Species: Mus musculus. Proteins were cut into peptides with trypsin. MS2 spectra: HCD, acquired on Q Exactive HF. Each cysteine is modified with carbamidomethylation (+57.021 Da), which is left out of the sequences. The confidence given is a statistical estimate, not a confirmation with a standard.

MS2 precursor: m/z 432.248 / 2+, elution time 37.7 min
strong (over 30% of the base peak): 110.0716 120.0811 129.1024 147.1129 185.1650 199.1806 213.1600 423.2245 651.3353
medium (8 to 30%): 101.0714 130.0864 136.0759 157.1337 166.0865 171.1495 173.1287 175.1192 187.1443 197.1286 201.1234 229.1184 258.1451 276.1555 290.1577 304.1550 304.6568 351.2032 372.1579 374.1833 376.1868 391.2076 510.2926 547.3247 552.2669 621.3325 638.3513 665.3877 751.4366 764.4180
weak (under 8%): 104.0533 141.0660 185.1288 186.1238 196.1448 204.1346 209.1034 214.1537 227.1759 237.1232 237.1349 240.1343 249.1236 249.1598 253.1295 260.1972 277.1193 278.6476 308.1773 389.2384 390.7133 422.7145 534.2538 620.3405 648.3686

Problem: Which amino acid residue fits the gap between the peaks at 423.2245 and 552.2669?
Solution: Delta = 129.0424; match: glutamate (E) (residue mass 129.0426).

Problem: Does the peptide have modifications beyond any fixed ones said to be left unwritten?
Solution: No, none.

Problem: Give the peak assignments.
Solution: 120.0811 -> Imm-F, 129.1024 -> y1-H2O+, 130.0864 -> y1-NH3+, 147.1129 -> y1+, 185.1650 -> a2+, 201.1234 -> internal VE-CO, 213.1600 -> b2+, 229.1184 -> internal VE, 249.1236 -> internal EF-CO, 258.1451 -> y2-H2O+, 276.1555 -> y2+, 277.1193 -> internal EF, 376.1868 -> internal VEF, 423.2245 -> y3+, 534.2538 -> y4-H2O+, 552.2669 -> y4+, 651.3353 -> y5+, 764.4180 -> y6+

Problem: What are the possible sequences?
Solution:
  VLVEFEK (prob. 0.99)